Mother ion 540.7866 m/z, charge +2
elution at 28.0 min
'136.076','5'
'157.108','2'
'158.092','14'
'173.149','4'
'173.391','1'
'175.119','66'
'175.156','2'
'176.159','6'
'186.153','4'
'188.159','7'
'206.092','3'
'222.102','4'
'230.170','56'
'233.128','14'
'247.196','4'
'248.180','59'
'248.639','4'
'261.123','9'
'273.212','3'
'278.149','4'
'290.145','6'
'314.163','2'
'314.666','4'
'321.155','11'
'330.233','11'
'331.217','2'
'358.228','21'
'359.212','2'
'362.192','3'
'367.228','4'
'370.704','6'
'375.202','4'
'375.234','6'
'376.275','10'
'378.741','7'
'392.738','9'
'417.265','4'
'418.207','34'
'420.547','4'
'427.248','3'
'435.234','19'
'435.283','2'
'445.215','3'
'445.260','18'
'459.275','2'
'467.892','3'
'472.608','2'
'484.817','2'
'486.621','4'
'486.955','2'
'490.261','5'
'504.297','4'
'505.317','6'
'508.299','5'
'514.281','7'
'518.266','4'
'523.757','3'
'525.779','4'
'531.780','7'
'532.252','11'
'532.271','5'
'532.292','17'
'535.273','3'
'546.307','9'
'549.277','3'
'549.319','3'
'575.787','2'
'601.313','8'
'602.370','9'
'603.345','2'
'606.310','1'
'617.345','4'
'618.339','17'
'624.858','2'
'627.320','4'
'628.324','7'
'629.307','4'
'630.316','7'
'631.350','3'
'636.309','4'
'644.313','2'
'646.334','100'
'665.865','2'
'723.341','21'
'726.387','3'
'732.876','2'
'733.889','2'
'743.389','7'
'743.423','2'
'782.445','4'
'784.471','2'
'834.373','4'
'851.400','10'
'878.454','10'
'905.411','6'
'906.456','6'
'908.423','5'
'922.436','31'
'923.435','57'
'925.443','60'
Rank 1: [TMT6plex]-QSSNPYR
Certainty: 99%
PTMs: a TMT 6/10/11-plex tag on the N-terminus | Chemical formula: C43[13C]4H74N13[15N]O15 | Calculated mass: 1079.5563 Da | Precursor mass error: +2.2 ppm | Matched intensity: 52% | Cleavages seen: 6 of 6 | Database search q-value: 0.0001 | Species: Drosophila melanogaster | Neutral mass: 1079.559 Da | Residues the ladder does not order: none
Marked peaks: 175.119: y1, 435.234: y3, 549.277: y4, 636.309: y5, 723.341: y6, 358.228: b1, 445.260: b2, 532.292: b3, 646.334: b4, 743.389: b5, 906.456: b6, 157.108: y1-H2O, 158.092: y1-NH3, 321.155: y2-NH3, 418.207: y3-NH3, 532.252: y4-NH3, 427.248: b2-H2O, 514.281: b3-H2O, 628.324: b4-H2O, 629.307: b4-NH3, 330.233: a1, 417.265: a2, 504.297: a3, 618.339: a4, 878.454: a6, 531.780: precursor-H2O++, 532.271: precursor-NH3++, 233.128: int. PY-CO, 261.123: int. PY, 136.076: immonium Y, 230.170: intact tag

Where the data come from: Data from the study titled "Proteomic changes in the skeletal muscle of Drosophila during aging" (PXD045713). The sample material stems from Drosophila melanogaster. The proteins had been digested by trypsin. Spectra were recorded on Orbitrap Fusion using HCD fragmentation.